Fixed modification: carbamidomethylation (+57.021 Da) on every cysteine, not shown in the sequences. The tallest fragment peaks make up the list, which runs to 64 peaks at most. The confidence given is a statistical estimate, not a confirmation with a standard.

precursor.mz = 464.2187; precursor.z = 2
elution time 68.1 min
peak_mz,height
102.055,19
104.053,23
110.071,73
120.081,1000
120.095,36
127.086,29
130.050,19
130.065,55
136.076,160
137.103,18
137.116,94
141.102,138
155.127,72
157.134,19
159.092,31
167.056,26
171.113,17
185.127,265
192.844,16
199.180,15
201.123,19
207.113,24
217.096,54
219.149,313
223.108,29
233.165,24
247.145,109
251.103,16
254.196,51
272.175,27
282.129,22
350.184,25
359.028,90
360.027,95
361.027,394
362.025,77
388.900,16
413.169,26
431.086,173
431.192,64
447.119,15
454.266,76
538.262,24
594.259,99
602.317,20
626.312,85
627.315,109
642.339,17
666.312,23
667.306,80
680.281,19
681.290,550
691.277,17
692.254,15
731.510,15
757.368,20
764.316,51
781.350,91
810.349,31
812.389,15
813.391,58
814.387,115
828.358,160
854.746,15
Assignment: VMSFPM[Oxidation]VT [about even, 45%]; or VM[Oxidation]SFPMVT [less likely, 10%]
Same sequence; the site is what is uncertain.
Precursor neutral mass: 926.423 Da
Matched peaks (top candidate): 828.358 is y7, 102.055 is y1-H2O, 201.123 is y2-H2O, 810.349 is y7-H2O, 104.053 is imm M, 120.081 is imm F

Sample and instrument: The sample was prepared from Homo sapiens. Ion dissociation was performed by HCD.